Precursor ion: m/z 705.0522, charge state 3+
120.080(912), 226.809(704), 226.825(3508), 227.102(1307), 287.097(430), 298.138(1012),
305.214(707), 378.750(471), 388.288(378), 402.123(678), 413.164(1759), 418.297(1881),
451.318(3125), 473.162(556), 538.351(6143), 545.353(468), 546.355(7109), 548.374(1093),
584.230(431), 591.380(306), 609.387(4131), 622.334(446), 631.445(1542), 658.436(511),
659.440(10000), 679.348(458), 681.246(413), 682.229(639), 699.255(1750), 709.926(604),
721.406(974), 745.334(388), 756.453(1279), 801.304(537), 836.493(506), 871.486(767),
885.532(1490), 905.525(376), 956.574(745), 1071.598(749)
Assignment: [+304.2071]-IQIPEADGNDFASK[+304.2071]
ID confidence: high
Other candidates: none
Modifications: a TMTpro tag on the N-terminus and a TMTpro tag on K14; Formula: C81[13C]14H151N19[15N]4O30; Monoisotopic mass: 2112.1348 Da; Bonds covered: 11 of 13; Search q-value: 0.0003; Protein's organism: Bdellovibrio bacteriovorus; Precursor neutral mass: 2112.135 Da; Order not shown by the fragments: P4-E5, G8-N9
Peaks accounted for: 120.080 [imm. F], 227.102 [internal-PE], 287.097 [internal-DGN], 298.138 [internal-PEA], 305.214 [whole tag], 402.123 [internal-DGND], 413.164 [internal-PEAD], 418.297 [b1], 451.318 [y1], 538.351 [y2], 546.355 [b2], 584.230 [internal-PEADGN], 591.380 [y3-H2O], 609.387 [y3], 631.445 [a3], 659.440 [b3], 756.453 [y4], 871.486 [y5], 885.532 [b5], 956.574 [b6], 1071.598 [b7]

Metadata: Species sampled: Bdellovibrio bacteriovorus HD100. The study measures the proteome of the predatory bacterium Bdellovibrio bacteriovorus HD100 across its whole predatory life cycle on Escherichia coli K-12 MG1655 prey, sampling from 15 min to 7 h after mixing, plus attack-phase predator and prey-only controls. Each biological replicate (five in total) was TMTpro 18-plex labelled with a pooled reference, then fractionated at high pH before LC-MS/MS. The sample: strain: HD100 and K-12 MG1655; material: cell pellet; genotype: wild type; medium: Ca/HEPES buffer. Proteolytic enzyme: trypsin. Measurements were performed with Orbitrap Fusion Lumos as the instrument.